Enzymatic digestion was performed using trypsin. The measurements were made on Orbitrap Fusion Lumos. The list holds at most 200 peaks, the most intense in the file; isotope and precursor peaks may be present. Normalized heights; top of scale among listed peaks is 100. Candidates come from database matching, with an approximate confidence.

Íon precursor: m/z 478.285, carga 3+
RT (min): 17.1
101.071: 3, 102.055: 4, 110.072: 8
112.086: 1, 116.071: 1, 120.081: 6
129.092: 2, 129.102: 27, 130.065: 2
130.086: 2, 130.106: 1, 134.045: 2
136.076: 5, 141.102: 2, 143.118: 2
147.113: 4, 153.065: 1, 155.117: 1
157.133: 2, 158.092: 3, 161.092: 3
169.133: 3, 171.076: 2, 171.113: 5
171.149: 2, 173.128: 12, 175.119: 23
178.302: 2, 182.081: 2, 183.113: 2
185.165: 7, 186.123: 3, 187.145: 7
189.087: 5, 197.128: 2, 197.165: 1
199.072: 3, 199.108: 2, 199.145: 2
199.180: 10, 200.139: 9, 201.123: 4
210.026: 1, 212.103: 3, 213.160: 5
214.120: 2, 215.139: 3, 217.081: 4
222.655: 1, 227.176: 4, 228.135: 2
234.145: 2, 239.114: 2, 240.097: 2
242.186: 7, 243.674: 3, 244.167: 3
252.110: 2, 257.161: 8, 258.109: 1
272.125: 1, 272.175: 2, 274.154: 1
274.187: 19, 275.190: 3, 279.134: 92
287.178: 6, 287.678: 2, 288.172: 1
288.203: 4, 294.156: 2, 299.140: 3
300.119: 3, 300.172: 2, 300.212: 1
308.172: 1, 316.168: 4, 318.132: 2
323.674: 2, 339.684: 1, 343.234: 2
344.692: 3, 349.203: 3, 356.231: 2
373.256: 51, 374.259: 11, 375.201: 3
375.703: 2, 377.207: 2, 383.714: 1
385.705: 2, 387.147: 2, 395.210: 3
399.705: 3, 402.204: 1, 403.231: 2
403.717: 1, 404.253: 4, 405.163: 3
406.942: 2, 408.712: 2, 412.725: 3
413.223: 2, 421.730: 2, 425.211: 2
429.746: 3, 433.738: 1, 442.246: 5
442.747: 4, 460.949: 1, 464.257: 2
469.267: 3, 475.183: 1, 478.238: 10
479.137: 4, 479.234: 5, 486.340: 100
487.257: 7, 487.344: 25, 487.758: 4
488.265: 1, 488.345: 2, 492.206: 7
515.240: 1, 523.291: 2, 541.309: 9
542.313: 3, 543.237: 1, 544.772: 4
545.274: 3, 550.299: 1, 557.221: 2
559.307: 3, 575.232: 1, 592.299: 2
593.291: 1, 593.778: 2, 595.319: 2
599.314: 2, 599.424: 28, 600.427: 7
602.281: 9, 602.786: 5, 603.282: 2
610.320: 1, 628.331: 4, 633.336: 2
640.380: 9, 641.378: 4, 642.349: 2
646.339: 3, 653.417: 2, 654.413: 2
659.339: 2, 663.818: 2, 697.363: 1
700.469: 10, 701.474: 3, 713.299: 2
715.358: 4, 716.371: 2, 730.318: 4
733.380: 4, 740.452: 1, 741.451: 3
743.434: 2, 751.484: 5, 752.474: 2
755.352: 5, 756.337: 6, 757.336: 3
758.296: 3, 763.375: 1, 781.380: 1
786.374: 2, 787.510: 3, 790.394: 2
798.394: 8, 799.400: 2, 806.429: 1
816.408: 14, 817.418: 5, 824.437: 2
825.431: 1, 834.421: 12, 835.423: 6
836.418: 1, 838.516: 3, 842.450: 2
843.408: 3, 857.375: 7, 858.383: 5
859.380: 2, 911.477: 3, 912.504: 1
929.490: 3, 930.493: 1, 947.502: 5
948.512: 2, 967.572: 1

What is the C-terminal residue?
Residue: arginine (R).

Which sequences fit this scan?
1. LKTSESSTILVVR - 98%

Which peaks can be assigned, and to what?
486.340 (y4) | 373.256 (y3) | 599.424 (y5) | 487.344 (y4 isotope) | 175.119 (y1) | 274.187 (y2) | 816.408 (b8-H2O) | 834.421 (b8) | 374.259 (y3 isotope) | 199.180 (internal-IL-CO) | 700.469 (y6) | 257.161 (y2-NH3) | 600.427 (y5 isotope) | 185.165 (internal-LV-CO) | 242.186 (b2) | 187.145 (internal-TI-CO) | 835.423 (b8 isotope) | 817.418 (b8-H2O isotope) | 947.502 (b9) | 213.160 (internal-LV) | 189.087 (internal-TS) | 227.176 (internal-IL) | 217.081 (internal-SE) | 628.331 (b6-H2O) | 715.358 (b7-H2O) | 733.380 (b7) | 102.055 (imm. E) | 300.119 (internal-TSE-H2O) | 158.092 (y1-NH3) | 701.474 (y6 isotope) | 646.339 (b6) | 161.092 (internal-TS-CO) | 275.190 (y2 isotope) | 787.510 (y7) | 243.674 (y4++) | 929.490 (b9-H2O) | 405.163 (internal-TSES) | 215.139 (internal-TI) | 559.307 (b5) | 199.072 (internal-SE-H2O) | 171.076 (internal-TS-H2O) | 197.128 (internal-TI-H2O) | 171.149 (internal-VV-CO) | 356.231 (y3-NH3) | 948.512 (b9 isotope) | 408.712 (b8-H2O++) | 488.345 (y4 2nd isotope) | 343.234 (b3) | 199.145 (internal-VV) | 318.132 (internal-TSE) | 323.674 (b6++) | 112.086 (imm. R-NH3) | 300.212 (y5++) | 930.493 (b9-H2O isotope) | 806.429 (a8)

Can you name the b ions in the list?
b2, b3, b5, b6, b7, b8 and b9.

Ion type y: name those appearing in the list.
y1, y2, y3, y4, y5, y6 and y7.

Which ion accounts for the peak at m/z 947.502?
The peak at m/z 947.502 is assigned to b9, which represents the first 9 residues (LKTSESSTI), charge 1+.